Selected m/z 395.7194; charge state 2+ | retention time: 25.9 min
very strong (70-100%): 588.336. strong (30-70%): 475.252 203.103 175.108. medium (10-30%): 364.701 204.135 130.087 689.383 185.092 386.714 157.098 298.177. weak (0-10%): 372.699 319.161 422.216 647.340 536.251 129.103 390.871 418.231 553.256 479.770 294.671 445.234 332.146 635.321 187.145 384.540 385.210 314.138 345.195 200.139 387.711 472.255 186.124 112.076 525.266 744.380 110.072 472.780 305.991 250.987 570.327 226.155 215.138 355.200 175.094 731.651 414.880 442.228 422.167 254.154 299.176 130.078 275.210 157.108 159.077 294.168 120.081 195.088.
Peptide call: TTLGVDGK
Conf.: 99%
Precursor mass error: +1.3 ppm
Bonds covered: 6 of 7
From protein: Apolipoprotein M (APOM, O95445)
Position in protein: 30-37
Peaks accounted for: 129.103 is y1-18, 130.087 is y1-17, 157.098 is internal GV, 175.108 is a2, 185.092 is b2-18, 186.124 is y2-18, 187.145 is internal TL-28, 203.103 is b2, 204.135 is y2, 215.138 is internal TL, 294.671 is y6^2, 298.177 is b3-18, 319.161 is y3, 345.195 is y7^2, 355.200 is b4-18, 385.210 is internal LGVD, 386.714 is p-18^2, 418.231 is y4, 475.252 is y5, 570.327 is y6-18, 588.336 is y6, 689.383 is y7

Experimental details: The sample was sourced from Homo sapiens. Ions fragmented via HCD.